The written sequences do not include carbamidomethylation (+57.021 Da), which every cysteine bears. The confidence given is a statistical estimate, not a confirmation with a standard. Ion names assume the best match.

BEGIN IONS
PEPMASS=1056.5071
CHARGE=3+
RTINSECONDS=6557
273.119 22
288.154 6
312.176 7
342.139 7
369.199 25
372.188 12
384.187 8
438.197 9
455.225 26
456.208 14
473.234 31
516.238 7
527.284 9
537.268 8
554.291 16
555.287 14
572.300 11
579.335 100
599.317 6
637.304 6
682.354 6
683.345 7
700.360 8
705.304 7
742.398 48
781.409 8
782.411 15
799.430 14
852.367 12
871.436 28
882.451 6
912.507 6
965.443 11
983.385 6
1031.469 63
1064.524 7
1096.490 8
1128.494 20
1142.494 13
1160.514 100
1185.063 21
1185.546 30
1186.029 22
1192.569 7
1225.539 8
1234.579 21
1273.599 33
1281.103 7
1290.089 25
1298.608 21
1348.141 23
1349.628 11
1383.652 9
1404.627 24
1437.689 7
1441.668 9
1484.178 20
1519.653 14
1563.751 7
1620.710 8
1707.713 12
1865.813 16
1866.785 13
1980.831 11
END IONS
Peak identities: 312.176: y2, 369.199: y3, 579.335: y5, 742.398: y6, 871.436: y7, 1031.469: y8, 516.238: y8++, 1160.514: y9, 1273.599: y10, 637.304: y10++, 1404.627: y11, 1519.653: y12, 1620.710: y13, 1865.813: y16, 1980.831: y17, 1128.494: y19++, 1234.579: y21++, 1298.608: y22++, 1348.141: y23++, 1383.652: y24++, 1484.178: y26++, 288.154: b3, 473.234: b5, 572.300: b6, 700.360: b7, 799.430: b8, 912.507: b9, 882.451: b17++, 1142.494: y9-H2O, 1290.089: y22-NH3++, 384.187: b4-H2O, 455.225: b5-H2O, 456.208: b5-NH3, 554.291: b6-H2O, 682.354: b7-H2O, 781.409: b8-H2O, 782.411: b8-NH3, 273.119: internal SNA, 372.188: internal SNAV
Proposed peptide: SISNAVQVIFKDGTSTDMIECEYPLGHR
Probability correct: 99%
Modified residues: only the fixed ones | Formula: C136H215N37O46S2 | Precursor mass error: -2.2 ppm | Bond coverage: 21 of 27 | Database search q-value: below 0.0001 | Protein match: 2-methylcitrate dehydratase (prpD, A0ABM5LYS3) | Species: Bacillus atrophaeus | Residues whose order the peaks leave open: S1-I2, F10-K11, G13-S15, P24-L25, H27-R28

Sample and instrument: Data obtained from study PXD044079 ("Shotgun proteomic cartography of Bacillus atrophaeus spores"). The sample was taken from Bacillus atrophaeus ATCC 9372. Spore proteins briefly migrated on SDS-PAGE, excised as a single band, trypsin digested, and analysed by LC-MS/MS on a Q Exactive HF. Experimental condition: strain: ATCC 9372; material: spores; extract: SDS-PAGE single band, trypsin digest. The peptides come from proteins digested with trypsin. Acquired on Q Exactive HF.